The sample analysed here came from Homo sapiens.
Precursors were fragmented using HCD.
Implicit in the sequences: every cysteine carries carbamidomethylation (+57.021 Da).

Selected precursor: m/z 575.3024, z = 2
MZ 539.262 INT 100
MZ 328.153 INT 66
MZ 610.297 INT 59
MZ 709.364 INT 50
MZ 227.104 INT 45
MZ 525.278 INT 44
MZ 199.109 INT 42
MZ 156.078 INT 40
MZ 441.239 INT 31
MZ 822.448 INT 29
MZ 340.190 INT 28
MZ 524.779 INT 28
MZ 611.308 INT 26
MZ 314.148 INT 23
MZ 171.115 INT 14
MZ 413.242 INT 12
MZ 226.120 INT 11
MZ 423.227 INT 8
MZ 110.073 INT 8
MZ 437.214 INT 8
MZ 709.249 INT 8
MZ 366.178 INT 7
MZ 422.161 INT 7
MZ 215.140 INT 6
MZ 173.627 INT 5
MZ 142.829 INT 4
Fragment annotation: 110.073 H immonium, 156.078 y1, 171.115 a2, 199.109 b2, 226.120 internal PQ, 227.104 internal PE, 314.148 y3, 328.153 b3, 340.190 internal PEI, 413.242 a4, 423.227 b4-H2O, 441.239 b4, 524.779 y10++, 539.262 y5, 610.297 y6, 709.364 y7, 822.448 y8
Candidate sequences:
  TPEIVAPQSAH, near certain, 99%
PTMs: none | Calculated monoisotopic mass: 1148.5826 Da | Error: +6.7 ppm | Matched intensity: 84% | Cleavages seen: 8 of 10 | Neutral mass: 1148.590 Da | Order taken from the database: P7-Q8, S9-A10